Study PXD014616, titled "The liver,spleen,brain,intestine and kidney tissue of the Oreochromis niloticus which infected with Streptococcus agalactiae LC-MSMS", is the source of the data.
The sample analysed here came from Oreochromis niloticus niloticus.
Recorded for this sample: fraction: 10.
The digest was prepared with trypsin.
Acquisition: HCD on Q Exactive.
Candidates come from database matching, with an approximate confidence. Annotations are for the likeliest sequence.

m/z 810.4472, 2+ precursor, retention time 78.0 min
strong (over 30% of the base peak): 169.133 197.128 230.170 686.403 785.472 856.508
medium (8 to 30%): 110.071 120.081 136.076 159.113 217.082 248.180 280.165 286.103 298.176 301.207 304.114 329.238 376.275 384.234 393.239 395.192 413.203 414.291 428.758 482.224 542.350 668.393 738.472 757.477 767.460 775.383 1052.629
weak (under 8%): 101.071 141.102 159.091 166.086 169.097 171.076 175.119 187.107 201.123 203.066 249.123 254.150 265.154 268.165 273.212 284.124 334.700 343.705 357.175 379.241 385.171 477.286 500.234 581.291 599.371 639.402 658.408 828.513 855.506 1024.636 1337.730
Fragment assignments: 166.086 y1 +F, 265.154 y2 +V, 301.207 b1 +(tmt)-A, 414.291 b2 +L, 542.350 b3 +Q, 599.371 b4 +G, 686.403 b5 +S, 785.472 b6 +V, 856.508 b7 +A, 1052.629 b9 +PV, 668.393 b5-H2O, 767.460 b6-H2O, 1337.730 b12-H2O, 273.212 a1, 658.408 a5, 757.477 a6, 828.513 a7, 1024.636 a9, 268.165 VAP internal, 280.165 PVT-H2O internal, 286.103 TDS-H2O internal, 298.176 PVT internal, 304.114 TDS internal, 413.203 PVTD internal, 500.234 PVTDS internal, 101.071 immonium Q, 120.081 immonium F, 230.170 whole tag
Peptide call: (tmt)-ALQGSVAPVTDSVF (confident)
PTMs: a TMT 6/10/11-plex tag on the N-terminus
Molecular formula: C70[13C]4H119N16[15N]O23
Theoretical neutral mass: 1618.8769 Da
Explained intensity: 58%
Bond coverage: 10 of 13
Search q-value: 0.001
Measured neutral mass: 1618.880 Da
Termini: one end was not made by the enzyme